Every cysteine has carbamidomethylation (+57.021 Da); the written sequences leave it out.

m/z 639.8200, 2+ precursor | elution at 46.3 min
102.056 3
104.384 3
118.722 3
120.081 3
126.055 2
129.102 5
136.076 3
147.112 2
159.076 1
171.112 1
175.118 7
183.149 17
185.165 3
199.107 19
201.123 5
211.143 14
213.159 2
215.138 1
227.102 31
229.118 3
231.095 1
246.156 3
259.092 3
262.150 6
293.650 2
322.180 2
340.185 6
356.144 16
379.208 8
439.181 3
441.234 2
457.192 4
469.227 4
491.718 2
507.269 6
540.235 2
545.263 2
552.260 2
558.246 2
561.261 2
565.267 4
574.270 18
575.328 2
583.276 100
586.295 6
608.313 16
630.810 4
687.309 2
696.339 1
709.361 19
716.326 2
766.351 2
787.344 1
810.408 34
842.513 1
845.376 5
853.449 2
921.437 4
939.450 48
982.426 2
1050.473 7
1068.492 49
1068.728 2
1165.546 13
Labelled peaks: {"583.276": "y10 2+", "1068.492": "y9", "939.450": "y8", "810.408": "y7", "227.102": "internal PE", "709.361": "y6", "199.107": "internal PE-CO", "574.270": "y10-H2O 2+", "183.149": "a2", "356.144": "internal PEE", "608.313": "y5", "211.143": "b2", "1165.546": "y10", "379.208": "y3", "175.118": "y1", "1050.473": "y9-H2O", "340.185": "b3", "507.269": "y4", "457.192": "internal PEET", "921.437": "y8-H2O", "469.227": "b4", "630.810": "p-H2O 2+", "120.081": "Imm-F", "102.056": "Imm-E", "259.092": "internal EE", "441.234": "a4", "552.260": "b5-H2O", "231.095": "internal ET"}
Best match: LPEETTTQGFR
Confidence: almost certain, 99%
Modified residues: none
Chemical formula: C55H87N15O20
Calculated monoisotopic mass: 1277.6252 Da
Precursor mass error: +0.2 ppm
Explained intensity: 83%
Backbone bonds with an ion: 9 of 10
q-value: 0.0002
Protein's organism: Marchantia polymorpha
Observed mass: 1277.625 Da
Residues whose order the peaks leave open: G9-F10
Apparently also in the isolation window: IDSAGTIDYHEGNPADSR, 3+, precursor 639.96. Ions: b2 229.118, y2 262.150, y5 545.263, y7 716.326, y8 845.376, y9 982.426

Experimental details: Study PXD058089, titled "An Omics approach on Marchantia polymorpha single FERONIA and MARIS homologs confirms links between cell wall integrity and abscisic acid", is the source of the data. Origin (species): Marchantia polymorpha. Sample conditions: run type: fraction series; material: thallus with rhizoids; pooled conditions: Tak-1, Tak-2, Mpfer-1, Mpmri-1; extract: strong cation exchange fractionation; fraction: SCX fraction 6. Proteins were subjected to digestion with trypsin. Mass spectrometer: Q Exactive Plus. Fragmentation method: HCD.